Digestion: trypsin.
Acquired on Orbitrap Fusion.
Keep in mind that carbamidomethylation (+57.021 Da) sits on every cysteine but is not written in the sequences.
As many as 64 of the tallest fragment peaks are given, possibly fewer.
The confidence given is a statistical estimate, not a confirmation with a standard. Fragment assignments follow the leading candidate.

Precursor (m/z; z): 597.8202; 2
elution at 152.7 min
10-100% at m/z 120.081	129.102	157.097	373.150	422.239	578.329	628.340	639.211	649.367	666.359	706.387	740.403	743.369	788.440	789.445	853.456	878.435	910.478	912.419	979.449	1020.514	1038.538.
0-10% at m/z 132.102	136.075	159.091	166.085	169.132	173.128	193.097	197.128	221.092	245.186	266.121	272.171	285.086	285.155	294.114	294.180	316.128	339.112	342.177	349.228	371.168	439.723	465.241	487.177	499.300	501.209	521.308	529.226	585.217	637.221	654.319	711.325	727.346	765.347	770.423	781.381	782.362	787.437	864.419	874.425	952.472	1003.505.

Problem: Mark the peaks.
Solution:
mz,ion
294.180,y2
422.239,y4
521.308,y5
578.329,y6
649.367,y7
706.387,y8
853.456,y9
910.478,y10
1038.538,y11
157.097,b2
285.155,b3
342.177,b4
129.102,a2
120.081,immonium F

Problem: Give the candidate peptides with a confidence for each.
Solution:
1) GVQGFGAGVGAFK (99%)

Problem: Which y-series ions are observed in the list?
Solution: y2, y4, y5, y6, y7, y8, y9, y10 and y11.

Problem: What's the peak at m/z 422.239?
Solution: The ion observed at m/z 422.239 is y4. It represents the last 4 residues (GAFK), charge 1+.

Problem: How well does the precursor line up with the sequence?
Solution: Since the calculated m/z is 597.8169, the error works out to +5.5 ppm.